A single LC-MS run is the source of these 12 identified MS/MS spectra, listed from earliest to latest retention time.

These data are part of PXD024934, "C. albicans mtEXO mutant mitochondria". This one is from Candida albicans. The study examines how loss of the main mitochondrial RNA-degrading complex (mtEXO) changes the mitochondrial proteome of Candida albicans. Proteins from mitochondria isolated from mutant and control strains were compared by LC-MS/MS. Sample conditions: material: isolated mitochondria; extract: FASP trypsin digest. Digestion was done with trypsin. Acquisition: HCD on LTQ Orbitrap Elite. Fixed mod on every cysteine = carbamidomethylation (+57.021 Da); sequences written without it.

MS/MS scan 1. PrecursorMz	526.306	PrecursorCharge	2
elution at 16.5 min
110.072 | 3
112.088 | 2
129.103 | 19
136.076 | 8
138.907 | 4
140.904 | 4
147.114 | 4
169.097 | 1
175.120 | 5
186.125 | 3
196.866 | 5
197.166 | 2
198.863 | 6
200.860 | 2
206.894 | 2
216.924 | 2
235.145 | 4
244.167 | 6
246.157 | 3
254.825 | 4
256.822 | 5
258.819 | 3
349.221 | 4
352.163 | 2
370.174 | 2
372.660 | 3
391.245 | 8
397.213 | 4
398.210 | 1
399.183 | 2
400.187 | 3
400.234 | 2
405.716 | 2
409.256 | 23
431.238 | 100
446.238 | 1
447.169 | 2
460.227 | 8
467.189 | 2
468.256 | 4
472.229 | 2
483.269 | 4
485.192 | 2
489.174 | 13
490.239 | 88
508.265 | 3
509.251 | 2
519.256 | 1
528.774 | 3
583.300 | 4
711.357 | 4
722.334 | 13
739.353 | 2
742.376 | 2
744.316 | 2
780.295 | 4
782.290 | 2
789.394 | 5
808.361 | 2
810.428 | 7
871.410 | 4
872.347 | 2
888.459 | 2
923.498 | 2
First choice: KIVQHAEAR - 90%
Cleavages seen: 6 of 8
From protein: L-lactate dehydrogenase (cytochrome) (CYB2, Q5AKX8)
Peak assignments: Imm-H 110.072 | Imm-R-17 112.088 | y1 175.120 | y2 246.157 | y7(2+) 405.716 | y4 446.238 | y5 583.300 | y6 711.357 | y7 810.428

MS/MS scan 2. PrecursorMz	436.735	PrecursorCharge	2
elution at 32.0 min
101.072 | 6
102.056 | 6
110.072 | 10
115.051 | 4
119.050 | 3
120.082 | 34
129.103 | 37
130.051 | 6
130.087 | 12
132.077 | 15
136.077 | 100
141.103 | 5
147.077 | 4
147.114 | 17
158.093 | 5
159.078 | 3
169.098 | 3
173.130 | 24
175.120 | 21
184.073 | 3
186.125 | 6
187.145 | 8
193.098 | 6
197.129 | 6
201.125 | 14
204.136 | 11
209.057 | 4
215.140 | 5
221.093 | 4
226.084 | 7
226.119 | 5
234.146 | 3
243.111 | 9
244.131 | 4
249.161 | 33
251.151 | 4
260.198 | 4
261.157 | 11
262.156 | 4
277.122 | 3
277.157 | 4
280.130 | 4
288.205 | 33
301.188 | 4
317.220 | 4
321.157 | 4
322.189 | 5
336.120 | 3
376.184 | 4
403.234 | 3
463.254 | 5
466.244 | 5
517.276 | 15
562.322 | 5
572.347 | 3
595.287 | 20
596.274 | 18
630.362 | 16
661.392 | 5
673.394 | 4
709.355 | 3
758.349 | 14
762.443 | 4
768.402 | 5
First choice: NQINDLR - 99%
Cleavages seen: 5 of 6
From protein: Proteasome regulatory particle lid subunit (RPN12, Q59SD0)
Peak assignments: Imm-Q 101.072 | y1-17 158.093 | y1 175.120 | b2-17 226.084 | b2 243.111 | y2 288.205 | y3 403.234 | y4 517.276 | y5 630.362

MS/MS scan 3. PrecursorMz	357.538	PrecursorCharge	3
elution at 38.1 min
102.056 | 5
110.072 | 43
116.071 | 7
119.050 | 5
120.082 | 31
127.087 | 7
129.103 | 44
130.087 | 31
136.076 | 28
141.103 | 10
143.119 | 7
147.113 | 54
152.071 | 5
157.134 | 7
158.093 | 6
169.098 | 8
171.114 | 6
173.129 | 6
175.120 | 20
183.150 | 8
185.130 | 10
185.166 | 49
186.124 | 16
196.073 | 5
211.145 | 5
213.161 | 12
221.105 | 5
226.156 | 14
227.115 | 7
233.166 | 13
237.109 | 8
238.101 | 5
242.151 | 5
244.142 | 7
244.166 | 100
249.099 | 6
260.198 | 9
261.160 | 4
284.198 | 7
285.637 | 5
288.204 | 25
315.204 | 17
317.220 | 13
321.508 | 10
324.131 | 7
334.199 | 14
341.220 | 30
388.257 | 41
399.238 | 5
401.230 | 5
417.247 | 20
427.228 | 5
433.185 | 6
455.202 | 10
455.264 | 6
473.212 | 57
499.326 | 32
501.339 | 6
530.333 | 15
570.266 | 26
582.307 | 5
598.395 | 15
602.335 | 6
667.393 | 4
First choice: SRNDPIAGLK - 99%
Cleavages seen: 7 of 9
From protein: Pyruvate dehydrogenase E1 component subunit alpha (PDA1, Q5A0Z9)
Peak assignments: y1-18 129.103 | y1-17 130.087 | y1 147.113 | b2-17 227.115 | b4(2+) 237.109 | internal IAG 242.151 | b2 244.142 | y2 260.198 | b5(2+) 285.637 | y3 317.220 | y4 388.257 | b4-18 455.202 | b4 473.212 | y5 501.339 | b5 570.266 | y6 598.395

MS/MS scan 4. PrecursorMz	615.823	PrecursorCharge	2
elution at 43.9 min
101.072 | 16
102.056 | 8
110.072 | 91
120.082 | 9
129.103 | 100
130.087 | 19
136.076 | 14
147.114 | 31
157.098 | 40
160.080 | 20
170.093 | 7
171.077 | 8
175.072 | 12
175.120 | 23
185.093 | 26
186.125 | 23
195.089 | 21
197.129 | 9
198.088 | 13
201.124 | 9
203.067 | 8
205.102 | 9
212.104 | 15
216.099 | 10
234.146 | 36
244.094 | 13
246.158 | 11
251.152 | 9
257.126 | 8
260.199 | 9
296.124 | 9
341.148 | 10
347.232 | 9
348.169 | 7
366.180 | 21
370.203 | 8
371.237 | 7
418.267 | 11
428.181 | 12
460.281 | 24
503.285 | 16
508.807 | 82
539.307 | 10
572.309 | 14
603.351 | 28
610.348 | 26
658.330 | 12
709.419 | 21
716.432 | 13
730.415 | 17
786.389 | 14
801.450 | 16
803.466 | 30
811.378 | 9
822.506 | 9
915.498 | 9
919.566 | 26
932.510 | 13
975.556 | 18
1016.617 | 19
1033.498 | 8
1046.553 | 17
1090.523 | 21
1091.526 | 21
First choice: SPNESIGQAISK - 99%
Cleavages seen: 10 of 11
From protein: Mitochondrial thiamine pyrophosphate carrier 1 (CAALFM_C209590CA, Q59YD1)
Peak assignments: Imm-Q 101.072 | Imm-E 102.056 | y1-18 129.103 | y1-17 130.087 | y1 147.114 | a2 157.098 | b2 185.093 | y2 234.146 | internal GQA 257.126 | internal PNE 341.148 | y3 347.232 | y4 418.267 | b4 428.181 | y11(2+) 572.309 | y6 603.351 | y7 716.432 | y8 803.466 | y9 932.510 | y10 1046.553

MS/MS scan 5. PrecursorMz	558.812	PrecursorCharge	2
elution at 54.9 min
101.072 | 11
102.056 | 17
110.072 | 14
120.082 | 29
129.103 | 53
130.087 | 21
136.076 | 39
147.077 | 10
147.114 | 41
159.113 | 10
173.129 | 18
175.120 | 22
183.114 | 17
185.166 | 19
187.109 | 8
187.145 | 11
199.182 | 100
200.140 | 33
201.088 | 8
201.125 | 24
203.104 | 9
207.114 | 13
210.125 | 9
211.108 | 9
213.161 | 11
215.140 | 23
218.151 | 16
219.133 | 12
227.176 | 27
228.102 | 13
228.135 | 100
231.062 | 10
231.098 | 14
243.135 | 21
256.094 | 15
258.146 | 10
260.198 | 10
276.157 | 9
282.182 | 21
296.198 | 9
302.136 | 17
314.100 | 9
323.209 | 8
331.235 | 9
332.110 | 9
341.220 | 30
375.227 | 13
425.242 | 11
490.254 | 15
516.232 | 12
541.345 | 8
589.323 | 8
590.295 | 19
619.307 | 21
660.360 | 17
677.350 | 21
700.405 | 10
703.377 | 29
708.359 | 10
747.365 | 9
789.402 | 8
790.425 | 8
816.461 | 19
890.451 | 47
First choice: IITEAVDVEK - 99%
Cleavages seen: 8 of 9
From protein: Ribonucleotide-diphosphate reductase subunit (RNR21, Q5A0L0)
Peak assignments: Imm-E 102.056 | y1-18 129.103 | y1-17 130.087 | y1 147.114 | a2 199.182 | b2 227.176 | y2-18 258.146 | y2 276.157 | internal TEA 302.136 | y3 375.227 | y4 490.254 | y5 589.323 | y6 660.360 | y7 789.402 | y8 890.451

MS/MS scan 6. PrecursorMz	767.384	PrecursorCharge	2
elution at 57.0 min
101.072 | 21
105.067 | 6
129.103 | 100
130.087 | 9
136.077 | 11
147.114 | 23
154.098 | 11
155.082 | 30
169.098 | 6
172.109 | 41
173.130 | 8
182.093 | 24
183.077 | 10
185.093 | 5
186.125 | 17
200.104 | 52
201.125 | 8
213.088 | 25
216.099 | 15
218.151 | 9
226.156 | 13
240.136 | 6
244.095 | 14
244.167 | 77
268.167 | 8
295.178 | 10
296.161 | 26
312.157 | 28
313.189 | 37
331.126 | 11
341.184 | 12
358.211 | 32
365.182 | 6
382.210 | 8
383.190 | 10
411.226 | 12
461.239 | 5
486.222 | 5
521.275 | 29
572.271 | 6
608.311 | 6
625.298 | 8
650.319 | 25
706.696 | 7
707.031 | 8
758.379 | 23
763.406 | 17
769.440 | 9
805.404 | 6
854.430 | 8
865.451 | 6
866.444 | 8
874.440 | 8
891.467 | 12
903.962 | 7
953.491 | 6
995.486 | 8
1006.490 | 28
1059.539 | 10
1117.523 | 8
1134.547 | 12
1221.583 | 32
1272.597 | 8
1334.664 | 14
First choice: QALSQDQLEYNPK - 99%
Cleavages seen: 11 of 12
From protein: Small ribosomal subunit protein uS10m (RSM10, Q5ADT9)
Peak assignments: a1 101.072 | y1-18 129.103 | y1-17 130.087 | Imm-Y 136.077 | y1 147.114 | a2 172.109 | internal LS-28 173.130 | b2-18 182.093 | b2-17 183.077 | b2 200.104 | internal LS 201.125 | internal SQ 216.099 | y2-18 226.156 | internal QD 244.095 | y2 244.167 | b3-18 295.178 | b3-17 296.161 | b3 313.189 | internal SQD 331.126 | y3-17 341.184 | y3 358.211 | internal DQLE 486.222 | y4 521.275 | b6-18 625.298 | y5 650.319 | precursor-18(2+) 758.379 | y6 763.406 | b8-18 866.444 | y7-17 874.440 | y7 891.467 | b9-18 995.486 | y8 1006.490 | y9-17 1117.523 | y9 1134.547 | y10 1221.583 | b11-18 1272.597 | y11 1334.664

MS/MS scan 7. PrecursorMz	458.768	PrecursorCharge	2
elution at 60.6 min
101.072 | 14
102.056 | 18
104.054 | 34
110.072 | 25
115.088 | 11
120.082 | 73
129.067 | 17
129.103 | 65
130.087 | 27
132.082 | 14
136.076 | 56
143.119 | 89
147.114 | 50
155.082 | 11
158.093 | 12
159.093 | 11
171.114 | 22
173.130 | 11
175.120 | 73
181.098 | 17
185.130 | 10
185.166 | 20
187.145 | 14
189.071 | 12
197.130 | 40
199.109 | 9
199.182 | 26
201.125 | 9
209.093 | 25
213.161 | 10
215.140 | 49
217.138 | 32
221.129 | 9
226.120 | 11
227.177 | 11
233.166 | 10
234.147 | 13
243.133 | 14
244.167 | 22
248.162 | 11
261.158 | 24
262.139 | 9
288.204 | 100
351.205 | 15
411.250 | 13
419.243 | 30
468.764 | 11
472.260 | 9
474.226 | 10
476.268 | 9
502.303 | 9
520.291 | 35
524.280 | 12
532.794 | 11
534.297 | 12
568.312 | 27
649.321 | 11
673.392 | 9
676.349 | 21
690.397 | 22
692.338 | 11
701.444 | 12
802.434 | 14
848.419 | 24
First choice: MGLLIQNK - 90%
Cleavages seen: 4 of 7
Peak assignments: Imm-Q 101.072 | Imm-M 104.054 | y1-18 129.103 | y1-17 130.087 | y1 147.114 | b2 189.071 | y2 261.158 | y4 502.303

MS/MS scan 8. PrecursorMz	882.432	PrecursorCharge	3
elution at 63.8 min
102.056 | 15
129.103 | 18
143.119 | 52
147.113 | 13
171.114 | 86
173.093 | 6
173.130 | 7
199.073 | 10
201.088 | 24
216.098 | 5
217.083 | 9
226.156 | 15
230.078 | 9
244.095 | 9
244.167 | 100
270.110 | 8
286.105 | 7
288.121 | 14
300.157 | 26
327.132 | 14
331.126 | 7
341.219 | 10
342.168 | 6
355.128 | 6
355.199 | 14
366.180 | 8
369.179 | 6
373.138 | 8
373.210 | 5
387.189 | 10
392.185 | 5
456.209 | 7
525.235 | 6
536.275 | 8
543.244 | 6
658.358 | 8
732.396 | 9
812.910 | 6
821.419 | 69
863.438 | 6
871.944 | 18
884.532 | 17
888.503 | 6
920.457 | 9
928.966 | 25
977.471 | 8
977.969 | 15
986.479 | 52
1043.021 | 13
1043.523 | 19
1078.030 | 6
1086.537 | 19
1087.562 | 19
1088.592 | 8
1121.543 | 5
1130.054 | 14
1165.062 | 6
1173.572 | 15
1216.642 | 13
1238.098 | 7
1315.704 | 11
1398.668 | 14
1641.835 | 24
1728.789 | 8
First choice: VAESSSIDNTPNDVEAQRPVYEPK - 99%
Cleavages seen: 17 of 23
From protein: Aqy1p (AQY1, Q5A1Z4)
Peak assignments: Imm-E 102.056 | y1-18 129.103 | a2 143.119 | y1 147.113 | b2 171.114 | internal AE-28 173.093 | internal ES-18 199.073 | internal AE 201.088 | internal NT 216.098 | internal ES 217.083 | y2-18 226.156 | internal DN 230.078 | y2 244.167 | internal AES-18 270.110 | internal AES 288.121 | b3 300.157 | internal PND 327.132 | internal DNT 331.126 | y3-18 355.199 | b4-18 369.179 | y3 373.210 | b4 387.189 | internal VYE 392.185 | b5-18 456.209 | y4 536.275 | b6-18 543.244 | y11(2+) 658.358 | y6 732.396 | y14-17(2+) 812.910 | y14(2+) 821.419 | y15-17(2+) 863.438 | y15(2+) 871.944 | y7 888.503 | y16-17(2+) 920.457 | y16(2+) 928.966 | y17-18(2+) 977.471 | y17-17(2+) 977.969 | y17(2+) 986.479 | y18(2+) 1043.021 | y18(2+) M+1 1043.523 | y19-17(2+) 1078.030 | y19(2+) 1086.537 | y20-17(2+) 1121.543 | y20(2+) 1130.054 | y21-17(2+) 1165.062 | y21(2+) 1173.572 | y10 1216.642 | y22(2+) 1238.098 | y11 1315.704 | y14 1641.835

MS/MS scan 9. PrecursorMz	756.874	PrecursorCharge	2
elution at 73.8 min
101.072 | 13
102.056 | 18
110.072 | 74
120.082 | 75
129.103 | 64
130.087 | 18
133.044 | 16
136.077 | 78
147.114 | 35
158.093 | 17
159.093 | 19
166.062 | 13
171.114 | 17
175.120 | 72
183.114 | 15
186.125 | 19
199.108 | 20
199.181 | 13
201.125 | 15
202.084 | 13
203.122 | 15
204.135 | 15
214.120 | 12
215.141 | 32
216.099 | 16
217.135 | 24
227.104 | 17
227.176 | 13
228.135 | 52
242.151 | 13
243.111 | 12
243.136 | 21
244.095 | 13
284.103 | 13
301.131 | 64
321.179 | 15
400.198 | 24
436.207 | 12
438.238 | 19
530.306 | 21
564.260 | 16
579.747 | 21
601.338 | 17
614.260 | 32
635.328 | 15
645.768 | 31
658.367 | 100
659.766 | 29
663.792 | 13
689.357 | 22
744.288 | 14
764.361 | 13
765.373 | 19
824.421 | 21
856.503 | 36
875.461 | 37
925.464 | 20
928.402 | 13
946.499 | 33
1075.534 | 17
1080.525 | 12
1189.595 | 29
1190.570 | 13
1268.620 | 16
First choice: FPTNQTFLQDSSK - 99%
Cleavages seen: 6 of 12
From protein: Uncharacterized protein (CAALFM_C405360CA, A0A1D8PMB4)
Peak assignments: Imm-Q 101.072 | Imm-F 120.082 | y1-18 129.103 | y1-17 130.087 | y1 147.114 | a2 217.135 | y3 321.179 | y4 436.207 | y7 824.421 | y8 925.464 | y11 1268.620

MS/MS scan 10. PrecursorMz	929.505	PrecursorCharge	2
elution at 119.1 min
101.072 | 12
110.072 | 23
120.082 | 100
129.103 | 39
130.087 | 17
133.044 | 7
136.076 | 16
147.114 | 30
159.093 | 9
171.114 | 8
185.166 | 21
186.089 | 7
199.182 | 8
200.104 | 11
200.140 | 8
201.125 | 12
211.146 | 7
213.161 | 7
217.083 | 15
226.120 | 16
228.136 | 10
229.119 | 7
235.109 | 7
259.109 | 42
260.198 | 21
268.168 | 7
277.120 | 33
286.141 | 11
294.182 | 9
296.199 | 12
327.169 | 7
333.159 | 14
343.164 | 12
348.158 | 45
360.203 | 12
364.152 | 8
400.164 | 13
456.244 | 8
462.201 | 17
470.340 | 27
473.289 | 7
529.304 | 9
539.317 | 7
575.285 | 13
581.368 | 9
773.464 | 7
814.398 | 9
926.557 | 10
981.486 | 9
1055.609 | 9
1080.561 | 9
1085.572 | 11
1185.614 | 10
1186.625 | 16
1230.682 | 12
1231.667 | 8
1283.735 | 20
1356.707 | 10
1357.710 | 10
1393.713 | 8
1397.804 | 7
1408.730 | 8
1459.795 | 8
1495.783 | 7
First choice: [Acetyl]-SFANIDLEAQKEPLLK - 99%
Cleavages seen: 8 of 15
From protein: SNAP receptor (VAM3, A0A1D8PK25)
Peak assignments: Imm-Q 101.072 | Imm-F 120.082 | y1-18 129.103 | y1-17 130.087 | y1 147.114 | internal AN 186.089 | internal AQ 200.104 | internal NI-28 200.140 | internal ID-28 201.125 | internal PL 211.146 | internal NI 228.136 | internal ID 229.119 | b2-18 259.109 | y2 260.198 | b2 277.120 | internal FAN 333.159 | internal NID 343.164 | b3 348.158 | internal NIDL 456.244 | b4 462.201 | y4 470.340 | b5 575.285 | y5-18 581.368 | y9 1055.609 | y11 1283.735

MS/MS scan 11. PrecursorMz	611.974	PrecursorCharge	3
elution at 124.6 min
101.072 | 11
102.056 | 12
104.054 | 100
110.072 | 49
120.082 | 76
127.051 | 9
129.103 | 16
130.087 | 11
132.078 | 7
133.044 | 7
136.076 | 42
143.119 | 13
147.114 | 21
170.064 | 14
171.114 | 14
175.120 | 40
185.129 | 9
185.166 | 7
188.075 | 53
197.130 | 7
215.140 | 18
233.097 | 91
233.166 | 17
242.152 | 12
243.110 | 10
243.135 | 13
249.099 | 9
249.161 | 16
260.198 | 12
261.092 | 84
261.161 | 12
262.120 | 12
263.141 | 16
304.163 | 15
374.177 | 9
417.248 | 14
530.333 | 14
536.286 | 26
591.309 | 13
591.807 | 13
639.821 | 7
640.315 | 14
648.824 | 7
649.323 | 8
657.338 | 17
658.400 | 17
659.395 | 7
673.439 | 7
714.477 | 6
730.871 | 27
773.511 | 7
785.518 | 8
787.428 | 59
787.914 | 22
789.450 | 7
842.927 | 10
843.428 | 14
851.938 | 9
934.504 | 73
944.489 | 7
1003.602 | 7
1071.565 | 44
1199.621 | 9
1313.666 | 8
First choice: MELFNQHFEQLLER - 99%
Cleavages seen: 11 of 13
From protein: Hsp70 family chaperone (LHS1, A0A1D8PGU0)
Peak assignments: Imm-Q 101.072 | Imm-E 102.056 | Imm-M 104.054 | Imm-H 110.072 | Imm-F 120.082 | y1 175.120 | internal EL-28 215.140 | a2 233.097 | internal LF-28 233.166 | internal QL 242.152 | internal NQ 243.110 | internal EL 243.135 | b2 261.092 | internal LF 261.161 | internal FN 262.120 | y2 304.163 | b3 374.177 | y3 417.248 | y4 530.333 | y8(2+) 536.286 | y9-18(2+) 591.309 | y9-17(2+) 591.807 | y10-17(2+) 648.824 | y10-17(2+) M+1 649.323 | y10(2+) 657.338 | y11(2+) 730.871 | y13-18(2+) 842.927 | y13-17(2+) 843.428 | y13(2+) 851.938 | y7 934.504 | y8 1071.565 | y9 1199.621 | y10 1313.666

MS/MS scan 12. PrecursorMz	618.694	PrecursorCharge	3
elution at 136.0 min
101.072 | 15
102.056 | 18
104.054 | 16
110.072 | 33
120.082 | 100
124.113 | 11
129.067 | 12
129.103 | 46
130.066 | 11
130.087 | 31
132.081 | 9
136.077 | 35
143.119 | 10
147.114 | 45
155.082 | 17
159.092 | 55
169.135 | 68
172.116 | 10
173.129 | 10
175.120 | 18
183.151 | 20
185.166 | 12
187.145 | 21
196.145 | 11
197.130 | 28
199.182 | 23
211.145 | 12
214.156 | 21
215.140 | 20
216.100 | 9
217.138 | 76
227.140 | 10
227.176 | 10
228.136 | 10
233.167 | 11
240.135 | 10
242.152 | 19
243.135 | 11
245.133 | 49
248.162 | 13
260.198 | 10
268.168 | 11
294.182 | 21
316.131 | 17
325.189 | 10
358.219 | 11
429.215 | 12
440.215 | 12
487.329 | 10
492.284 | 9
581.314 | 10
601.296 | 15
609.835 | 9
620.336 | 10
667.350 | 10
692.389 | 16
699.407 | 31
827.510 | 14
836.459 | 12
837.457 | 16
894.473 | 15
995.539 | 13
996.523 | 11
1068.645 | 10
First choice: IMLIWELQKPDLNLK - 99%
Cleavages seen: 9 of 14
From protein: TUG ubiquitin-like domain-containing protein (CAALFM_C209930WA, Q59YG7)
Peak assignments: Imm-Q 101.072 | Imm-E 102.056 | Imm-M 104.054 | y1-18 129.103 | y1-17 130.087 | y1 147.114 | Imm-W 159.092 | a2 217.138 | b2 245.133 | y2 260.198 | b3 358.219 | internal IWE 429.215 | internal PDLN 440.215 | y4 487.329 | y11(2+) 692.389 | y6 699.407 | y7 827.510 | y9 1068.645